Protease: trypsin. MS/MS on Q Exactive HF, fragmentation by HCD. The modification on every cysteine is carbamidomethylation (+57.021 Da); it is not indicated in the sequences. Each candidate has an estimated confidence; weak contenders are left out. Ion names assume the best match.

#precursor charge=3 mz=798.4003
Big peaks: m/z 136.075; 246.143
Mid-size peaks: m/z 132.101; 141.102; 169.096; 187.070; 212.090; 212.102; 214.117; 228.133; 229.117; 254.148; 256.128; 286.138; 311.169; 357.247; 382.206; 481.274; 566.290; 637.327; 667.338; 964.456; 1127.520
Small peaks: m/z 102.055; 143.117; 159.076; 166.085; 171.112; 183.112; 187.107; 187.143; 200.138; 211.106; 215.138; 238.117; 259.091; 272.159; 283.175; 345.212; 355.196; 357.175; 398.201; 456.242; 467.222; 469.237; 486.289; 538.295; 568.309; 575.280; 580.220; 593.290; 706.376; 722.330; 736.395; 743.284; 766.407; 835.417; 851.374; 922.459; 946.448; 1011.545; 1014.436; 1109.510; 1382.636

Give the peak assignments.
Imm-Y (136.075); y2 (246.143); int(PNV) (311.169); y2-17 (229.117); b9 (964.456); b10 (1127.520); int(PNVA) (382.206); int(PASPNV) (566.290); int(PAS) (256.128); int(PNVAV) (481.274); int(VGE) (286.138); b3-18 (254.148); y2-18 (228.133); y1 (132.101); b2 (215.138); a2 (187.143); int(PNVAVG) (538.295); b3 (272.159); b7 (706.376); b8 (835.417); int(AVGE) (357.175); y3 (345.212); int(PASPN) (467.222); Imm-E (102.055); b13 (1382.636); b9-18 (946.448); b10-18 (1109.510); y10 (1011.545); int(PAS-18) (238.117); int(SPNV) (398.201); b5 (486.289); y4-18 (456.242)

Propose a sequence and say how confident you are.
  ITGITGYEEYPASPNVAVGEVNL: confident, 99%

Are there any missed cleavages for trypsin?
Missed sites: 0.

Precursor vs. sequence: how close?
A theoretical m/z of 798.4006 puts the error at -0.3 ppm.